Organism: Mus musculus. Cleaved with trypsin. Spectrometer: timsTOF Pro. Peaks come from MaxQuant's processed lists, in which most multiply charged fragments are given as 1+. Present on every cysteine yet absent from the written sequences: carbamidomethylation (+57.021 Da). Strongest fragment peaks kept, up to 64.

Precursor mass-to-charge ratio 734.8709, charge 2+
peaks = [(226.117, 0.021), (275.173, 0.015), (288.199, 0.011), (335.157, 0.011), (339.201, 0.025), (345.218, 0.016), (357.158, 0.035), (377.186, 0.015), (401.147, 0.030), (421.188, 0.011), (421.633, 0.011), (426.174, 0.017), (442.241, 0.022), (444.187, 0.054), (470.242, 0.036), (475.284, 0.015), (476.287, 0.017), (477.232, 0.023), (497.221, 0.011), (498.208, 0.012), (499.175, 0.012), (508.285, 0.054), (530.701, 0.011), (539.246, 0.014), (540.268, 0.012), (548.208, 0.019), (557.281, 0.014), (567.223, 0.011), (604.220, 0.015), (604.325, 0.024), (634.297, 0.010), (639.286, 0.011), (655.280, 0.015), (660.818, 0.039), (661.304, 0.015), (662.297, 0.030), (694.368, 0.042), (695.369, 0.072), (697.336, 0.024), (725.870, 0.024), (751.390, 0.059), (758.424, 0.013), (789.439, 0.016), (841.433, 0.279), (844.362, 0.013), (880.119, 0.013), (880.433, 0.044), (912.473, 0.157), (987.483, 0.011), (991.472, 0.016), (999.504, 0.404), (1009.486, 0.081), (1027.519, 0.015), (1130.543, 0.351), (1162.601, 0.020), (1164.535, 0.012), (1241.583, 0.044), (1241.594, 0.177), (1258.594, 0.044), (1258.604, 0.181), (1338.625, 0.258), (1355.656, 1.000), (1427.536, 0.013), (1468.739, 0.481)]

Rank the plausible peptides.
IPQMSAFWYAVR
Match confidence: secure, 99%

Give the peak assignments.
int PQ: 226.117
b3: 339.201
int PQM: 357.158
int WYA: 421.188
int PQMS: 444.187
b4: 470.242
int FWY: 497.221
y4: 508.285
b5: 557.281
int PQMSAF: 662.297
y5: 694.368
prec-H2O²⁺: 725.870
y6: 841.433
y7: 912.473
y8: 999.504
y9: 1130.543
y10-NH3: 1241.583
y10: 1258.604
y11-NH3: 1338.625
y11: 1355.656
prec: 1468.739

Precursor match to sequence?
-4.1 ppm, based on a calculated m/z of 734.8739.

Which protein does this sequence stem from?
Maltose/maltodextrin-binding periplasmic protein (malE, P0AEX9, Escherichia coli), residues 359 to 370.